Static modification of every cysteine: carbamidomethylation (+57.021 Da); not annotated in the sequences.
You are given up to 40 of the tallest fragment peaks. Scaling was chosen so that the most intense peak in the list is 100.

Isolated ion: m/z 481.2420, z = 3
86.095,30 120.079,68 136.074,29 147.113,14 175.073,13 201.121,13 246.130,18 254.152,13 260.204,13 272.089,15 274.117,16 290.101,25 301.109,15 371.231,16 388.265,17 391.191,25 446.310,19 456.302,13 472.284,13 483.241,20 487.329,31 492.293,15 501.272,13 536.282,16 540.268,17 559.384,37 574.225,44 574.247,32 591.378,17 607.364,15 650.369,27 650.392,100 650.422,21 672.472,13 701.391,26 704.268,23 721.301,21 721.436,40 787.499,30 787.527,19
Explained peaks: {"147.113": "y1", "487.329": "y4", "650.392": "y5", "721.436": "y6", "274.117": "b2", "574.225": "b5", "721.301": "b6", "371.231": "y3-NH3", "704.268": "b6-NH3", "246.130": "a2", "86.095": "immonium L/I", "120.079": "immonium F", "136.074": "immonium Y"}
Match: CIGENFAYVQIK 99%
Mass error: -2.1 ppm | Protein match: Lanosterol 14-alpha demethylase (CYP51A1, Q16850) | Protein positions: 455-466 | Stretches of unproven order: C1-I2, G3-N5, V9-I11

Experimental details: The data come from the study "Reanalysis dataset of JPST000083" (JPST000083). The sample was prepared from Homo sapiens. Sample details: strain: 414C2 induced pluripotent stem cell line; material: cells. The digesting enzyme was trypsin. Data were collected on TripleTOF 5600.